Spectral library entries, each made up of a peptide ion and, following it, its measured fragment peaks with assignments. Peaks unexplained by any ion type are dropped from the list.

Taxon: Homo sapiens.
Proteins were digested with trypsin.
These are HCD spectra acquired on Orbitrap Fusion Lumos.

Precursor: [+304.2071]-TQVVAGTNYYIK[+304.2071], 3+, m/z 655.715
136.075: 38% "imm Y"
451.322: 100% "y1+"
534.329: 48% "b2+"
564.407: 69% "y2+"
633.390: 98% "b3+"
727.470: 29% "y3+"
732.462: 62% "b4+"
803.495: 27% "b5+"
ID confidence: firm, 99%

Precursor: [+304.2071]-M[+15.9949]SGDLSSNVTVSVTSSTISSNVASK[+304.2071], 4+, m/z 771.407
173.129: 7% "internal LS-CO"
183.113: 6% "internal LS-H2O"
201.123: 13% "internal LS"
202.081: 11% "internal SN"
270.144: 14% "internal LSS-H2O"
288.155: 7% "internal LSS"
289.114: 6% "internal SSN"
305.215: 6% "intact tag"
388.182: 5% "internal SSNV"
451.321: 33% "y1+"
452.252: 11% "b1+"
538.353: 63% "y2+"
596.302: 5% "b3+"
609.390: 100% "y3+"
647.333: 10% "b4-CH4SO+"
708.461: 13% "y4+"
711.332: 70% "b4+"
822.504: 12% "y5+"
824.416: 45% "b5+"
893.437: 8% "b6-H2O+"
909.534: 10% "y6+"
911.449: 25% "b6+"
996.565: 26% "y7+"
998.480: 17% "b7+"
1048.521: 8% "b8-CH4SO+"
1109.653: 8% "y8+"
1112.524: 31% "b8+"
1211.601: 8% "b9+"
1294.623: 6% "b10-H2O+"
1384.766: 5% "y11+"
ID confidence: firm, 99%